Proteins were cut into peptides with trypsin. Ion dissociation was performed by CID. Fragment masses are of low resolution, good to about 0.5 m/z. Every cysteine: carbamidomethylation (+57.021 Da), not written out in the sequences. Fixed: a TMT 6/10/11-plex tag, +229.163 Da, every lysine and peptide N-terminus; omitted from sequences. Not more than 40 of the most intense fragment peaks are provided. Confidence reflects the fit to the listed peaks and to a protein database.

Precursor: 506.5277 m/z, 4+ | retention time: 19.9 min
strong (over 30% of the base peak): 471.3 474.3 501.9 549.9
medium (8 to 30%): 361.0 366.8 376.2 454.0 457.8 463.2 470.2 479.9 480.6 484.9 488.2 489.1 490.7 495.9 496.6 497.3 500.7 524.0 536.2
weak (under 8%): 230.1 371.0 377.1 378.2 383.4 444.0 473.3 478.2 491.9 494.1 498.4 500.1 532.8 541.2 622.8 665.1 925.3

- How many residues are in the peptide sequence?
  11 residues.

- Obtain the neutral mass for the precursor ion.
  From (m/z − 1.00728) × 4 we get 2022.082 Da.

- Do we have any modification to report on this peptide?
  The answer is no.

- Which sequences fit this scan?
  SHTGEKPYECK
Certainty: probable

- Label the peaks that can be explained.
  376.2: y1 | 536.2: y2 | 665.1: y3 | 925.3: y5 | 463.2: y5^2 | 471.3: y7^3 | 524.0: y9^3 | 371.0: b5^2 | 549.9: b6^2 | 366.8: b6^3 | 496.6: b9^3 | 501.9: parent-18^4